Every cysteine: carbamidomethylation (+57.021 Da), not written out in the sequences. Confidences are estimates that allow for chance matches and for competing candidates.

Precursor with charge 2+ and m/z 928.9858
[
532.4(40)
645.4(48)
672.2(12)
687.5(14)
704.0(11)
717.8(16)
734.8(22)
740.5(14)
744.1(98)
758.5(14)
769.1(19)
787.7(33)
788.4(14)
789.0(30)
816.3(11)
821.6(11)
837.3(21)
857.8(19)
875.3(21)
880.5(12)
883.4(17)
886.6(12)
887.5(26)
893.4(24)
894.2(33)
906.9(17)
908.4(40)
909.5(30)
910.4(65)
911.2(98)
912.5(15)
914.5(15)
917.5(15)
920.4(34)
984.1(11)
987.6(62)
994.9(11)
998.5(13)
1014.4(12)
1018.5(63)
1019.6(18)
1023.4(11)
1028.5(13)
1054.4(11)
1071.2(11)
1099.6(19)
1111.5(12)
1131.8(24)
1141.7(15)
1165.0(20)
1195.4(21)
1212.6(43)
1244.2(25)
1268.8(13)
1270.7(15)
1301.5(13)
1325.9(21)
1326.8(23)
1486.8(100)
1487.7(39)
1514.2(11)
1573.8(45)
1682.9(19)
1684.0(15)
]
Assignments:
* 1486.8 = y12
* 744.1 = y12++
* 1018.5 = y8
* 645.4 = y5
* 1573.8 = y13
* 1212.6 = b11
* 532.4 = y4
* 1487.7 = y12 isotope
* 920.4 = precursor-H2O++
* 787.7 = y13++
* 887.5 = y7
* 893.4 = y15++
* 1325.9 = b12
* 1682.9 = b15
* 1099.6 = b10
* 1019.6 = y8 isotope
* 1684.0 = b15 isotope
* 758.5 = y6
* 740.5 = y6-H2O
Top hit: ALVSPEEIMEIIDEIR
Est. probability: 99%
Precursor mass error: -1.7 ppm | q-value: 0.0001 | Observed mass: 1855.957 Da | Order not shown by the fragments: L2-V3, P5-I8, D13-I15

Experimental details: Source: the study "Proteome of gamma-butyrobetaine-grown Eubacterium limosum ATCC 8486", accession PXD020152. The sample derives from Eubacterium limosum. The protease here was trypsin. Measurements were performed with Orbitrap Fusion as the instrument. The fragment scans are low resolution (about ±0.5 m/z).